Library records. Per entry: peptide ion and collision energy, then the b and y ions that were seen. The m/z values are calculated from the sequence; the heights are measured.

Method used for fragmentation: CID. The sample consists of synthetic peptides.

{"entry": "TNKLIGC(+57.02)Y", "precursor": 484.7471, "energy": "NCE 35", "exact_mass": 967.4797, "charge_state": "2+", "x": [182.081,216.098,342.112,344.193,394.210,399.133,434.223,457.277,512.217,570.361,625.301,627.382,753.396,787.413,867.439], "RelativeIntensity": [0.18,0.10,0.10,0.11,0.11,0.74,0.03,0.22,0.22,1.00,0.12,0.07,0.27,0.27,0.03], "label": ["y1","b2","y2","b3","b7(2+)","y3","y7(2+)","b4","y4","b5","y5","b6","y6","b7","y7"]}

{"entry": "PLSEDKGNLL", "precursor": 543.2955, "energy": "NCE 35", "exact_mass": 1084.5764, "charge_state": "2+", "x": [211.144,245.186,298.176,421.206,427.219,438.227,477.748,494.769,659.372,670.341,727.362,788.415,841.405,875.447,954.489,988.531], "RelativeIntensity": [0.22,0.05,0.07,0.04,0.11,0.01,0.44,0.02,0.12,0.05,0.04,0.09,0.09,1.00,0.06,0.08], "label": ["b2","y2","b3","b8(2+)","b4","y8(2+)","b9(2+)","y9(2+)","y6","b6","b7","y7","b8","y8","b9","y9"]}

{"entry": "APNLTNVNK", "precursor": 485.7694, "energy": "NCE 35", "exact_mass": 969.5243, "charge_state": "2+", "x": [169.097,261.156,283.140,360.224,396.224,401.725,450.251,474.267,497.272,575.315,611.315,688.399,710.383,802.442,824.426,899.495], "RelativeIntensity": [0.04,0.05,0.04,0.03,0.12,0.05,1.00,0.09,0.02,0.45,0.02,0.15,0.05,0.29,0.03,0.01], "label": ["b2","y2","b3","y3","b4","y7(2+)","y8(2+)","y4","b5","y5","b6","y6","b7","y7","b8","y8"]}

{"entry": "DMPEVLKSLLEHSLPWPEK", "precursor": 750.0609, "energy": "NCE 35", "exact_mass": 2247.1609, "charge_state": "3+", "x": [373.208,497.261,572.238,618.325,628.334,656.340,674.867,685.323,696.863,718.383,740.379,769.424,782.430,796.921,838.972,856.456,888.506,938.487,953.028,993.515,1001.554,1051.535,1255.660], "RelativeIntensity": [0.11,0.09,0.06,0.03,0.03,0.23,0.09,0.06,0.06,0.14,0.11,0.06,0.09,0.03,0.20,0.14,0.17,0.09,0.14,0.09,1.00,0.09,0.03], "label": ["y3","y8(2+)","b5","y10(2+)","b11(2+)","y5","y11(2+)","b6","b12(2+)","y12(2+)","b13(2+)","y6","y13(2+)","b14(2+)","y14(2+)","y7","y15(2+)","b16(2+)","y16(2+)","y8","y17(2+)","b18(2+)","b11"]}

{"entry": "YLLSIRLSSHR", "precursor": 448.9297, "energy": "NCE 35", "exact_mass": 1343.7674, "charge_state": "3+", "x": [277.155,390.239,430.274,434.759,478.275,534.817,591.359], "RelativeIntensity": [0.15,0.02,0.04,0.03,0.19,1.00,0.08], "label": ["b2","b3","b7(2+)","y7(2+)","y8(2+)","y9(2+)","y10(2+)"]}

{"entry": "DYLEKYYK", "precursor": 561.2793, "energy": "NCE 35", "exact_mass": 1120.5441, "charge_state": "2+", "x": [279.098,310.176,325.163,392.182,422.234,473.239,488.227,503.766,521.224,601.334,649.319,730.377,812.383,843.461,975.446], "RelativeIntensity": [0.28,0.06,0.02,0.08,0.26,0.15,0.01,1.00,0.07,0.21,0.02,0.44,0.08,0.50,0.10], "label": ["b2","y2","b5(2+)","b3","y6(2+)","y3","b7(2+)","y7(2+)","b4","y4","b5","y5","b6","y6","b7"]}

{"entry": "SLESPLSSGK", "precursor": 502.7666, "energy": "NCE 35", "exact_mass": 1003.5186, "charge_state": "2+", "x": [201.123,291.166,330.166,378.198,402.709,417.198,459.251,588.335,627.335,675.367,714.367,804.410], "RelativeIntensity": [0.29,0.03,0.11,0.04,0.04,0.08,0.02,0.16,0.03,0.39,0.02,1.00], "label": ["b2","y3","b3","y4","y8(2+)","b4","y9(2+)","y6","b6","y7","b7","y8"]}

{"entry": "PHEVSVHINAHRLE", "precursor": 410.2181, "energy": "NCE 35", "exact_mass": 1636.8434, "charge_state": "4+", "x": [148.060,235.119,261.145,275.635,277.656,313.174,330.514,362.189,363.537,364.162,370.196,392.548,393.698,417.246,425.570,426.738,450.240,459.909,463.230,468.585,495.267,497.604,507.262,514.271,542.780,544.802,550.262,554.305,588.318,625.342,637.852,649.330,689.360,702.373,739.385,852.469], "RelativeIntensity": [0.02,0.15,0.02,0.02,0.05,0.03,0.28,0.02,0.03,0.05,0.04,0.10,0.04,0.08,0.08,0.11,0.01,0.07,0.65,0.03,0.28,0.03,0.05,1.00,0.04,0.06,0.08,0.05,0.10,0.03,0.07,0.03,0.01,0.04,0.06,0.02], "label": ["y1","b2","y2","b5(2+)","y4(2+)","y5(2+)","y8(3+)","b10(3+)","y9(3+)","b3","y6(2+)","y10(3+)","b7(2+)","y3","y11(3+)","y7(2+)","b8(2+)","b12(3+)","b4","y12(3+)","y8(2+)","b13(3+)","b9(2+)","y13(3+)","b10(2+)","y9(2+)","b5","y4","y10(2+)","y5","y11(2+)","b6","b12(2+)","y12(2+)","y6","y7"]}